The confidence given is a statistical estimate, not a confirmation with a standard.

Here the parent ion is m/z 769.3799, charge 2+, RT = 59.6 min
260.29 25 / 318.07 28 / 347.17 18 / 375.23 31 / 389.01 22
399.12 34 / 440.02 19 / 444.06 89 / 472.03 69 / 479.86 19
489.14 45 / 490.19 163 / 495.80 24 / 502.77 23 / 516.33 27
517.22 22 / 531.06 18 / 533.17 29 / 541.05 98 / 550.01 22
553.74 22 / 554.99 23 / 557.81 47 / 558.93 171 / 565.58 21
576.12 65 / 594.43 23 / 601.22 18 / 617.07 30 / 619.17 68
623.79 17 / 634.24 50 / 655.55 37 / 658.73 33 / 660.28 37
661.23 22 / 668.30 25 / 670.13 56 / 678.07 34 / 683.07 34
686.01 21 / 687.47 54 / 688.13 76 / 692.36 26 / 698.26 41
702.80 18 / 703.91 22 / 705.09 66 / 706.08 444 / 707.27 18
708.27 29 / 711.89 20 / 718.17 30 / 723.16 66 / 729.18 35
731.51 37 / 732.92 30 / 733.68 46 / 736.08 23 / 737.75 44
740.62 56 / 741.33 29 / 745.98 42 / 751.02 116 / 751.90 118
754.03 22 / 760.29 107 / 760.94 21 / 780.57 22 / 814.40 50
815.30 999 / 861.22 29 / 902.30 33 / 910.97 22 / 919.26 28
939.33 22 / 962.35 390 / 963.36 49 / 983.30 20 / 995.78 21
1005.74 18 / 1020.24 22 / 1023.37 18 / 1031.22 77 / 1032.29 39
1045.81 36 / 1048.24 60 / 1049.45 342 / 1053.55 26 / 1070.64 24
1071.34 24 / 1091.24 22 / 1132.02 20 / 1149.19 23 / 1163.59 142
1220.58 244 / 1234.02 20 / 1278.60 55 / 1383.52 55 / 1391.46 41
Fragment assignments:
490.19  y4
619.17  y5 +E
815.30  y7 +PV
962.35  y8 +F
1049.45  y9 +S
1163.59  y10 +N
1220.58  y11 +G
1383.52  y12 +Y
318.07  b3 +GPY
489.14  b5 +GN
576.12  b6 +S
723.16  b7 +F
919.26  b9 +PV
1391.46  b13
601.22  y5-H2O
472.03  b5-NH3
705.09  b7-H2O
706.08  b7-NH3
902.30  b9-NH3
760.29  parent-H2O++
707.27  b7-NH3 isotope
963.36  y8 isotope
Likeliest peptide: GPYGNSFPVETELK (0.99)
Modifications: none; Calculated mass: 1536.7460 Da; Error: -0.5 ppm; Backbone bonds with an ion: 9 of 13; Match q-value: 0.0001; Precursor neutral mass: 1536.745 Da; Residues the ladder does not order: G1-P2, P8-V9, T11-L13

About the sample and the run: Enzyme used for proteolysis: trypsin. Acquisition: CID on Orbitrap Fusion Lumos. Fragment tolerance: 0.5 m/z.